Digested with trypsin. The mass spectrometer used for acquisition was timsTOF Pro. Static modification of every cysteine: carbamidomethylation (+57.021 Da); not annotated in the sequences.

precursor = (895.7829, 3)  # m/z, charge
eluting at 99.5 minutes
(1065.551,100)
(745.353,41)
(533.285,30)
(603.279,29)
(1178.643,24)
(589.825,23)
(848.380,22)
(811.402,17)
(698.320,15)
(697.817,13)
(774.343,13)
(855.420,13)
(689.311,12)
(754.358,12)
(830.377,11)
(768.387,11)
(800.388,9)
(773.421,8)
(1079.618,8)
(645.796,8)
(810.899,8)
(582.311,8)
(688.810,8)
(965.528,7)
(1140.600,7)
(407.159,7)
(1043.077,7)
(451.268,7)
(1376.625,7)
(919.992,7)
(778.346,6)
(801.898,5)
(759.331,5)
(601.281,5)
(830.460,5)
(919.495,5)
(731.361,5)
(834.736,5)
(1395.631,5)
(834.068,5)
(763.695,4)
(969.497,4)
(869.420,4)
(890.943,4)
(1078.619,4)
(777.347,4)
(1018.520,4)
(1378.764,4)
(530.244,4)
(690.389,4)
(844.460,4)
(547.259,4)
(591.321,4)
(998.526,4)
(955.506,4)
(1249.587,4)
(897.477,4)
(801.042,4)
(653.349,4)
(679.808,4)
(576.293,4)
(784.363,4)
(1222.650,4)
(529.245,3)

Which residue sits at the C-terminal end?
Arginine, i.e. R.

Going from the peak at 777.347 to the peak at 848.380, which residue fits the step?
The two peaks differ by 71.033; this matches alanine (A), residue mass 71.037.

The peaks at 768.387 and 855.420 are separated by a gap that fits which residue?
A residue mass of 87.032, that of serine (S), matches the observed gap of 87.033.

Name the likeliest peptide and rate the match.
DSFGPVSSAPFGSASILPISWMYIR - 99%

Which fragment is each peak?
b4 (407.159) | y3 (451.268) | y8++ (533.285) | y4 (582.311) | y9++ (589.825) | b6 (603.279) | b8-H2O (759.331) | y5 (768.387) | b8 (777.347) | b9-H2O (830.377) | b9 (848.380) | y6 (855.420) | y16++ (919.495) | y16++ isotope (919.992) | y18++ (998.526) | y8 (1065.551) | y9 (1178.643) | b15-H2O (1376.625) | y11 (1378.764)

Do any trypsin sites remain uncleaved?
Count: 0.

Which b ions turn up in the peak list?
b4, b6, b8 and b9.

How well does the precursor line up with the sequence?
-1.5 ppm, based on a calculated m/z of 895.7842.

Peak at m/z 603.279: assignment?
The identity of the m/z 603.279 peak is b6: the first 6 residues (DSFGPV), charge 1+.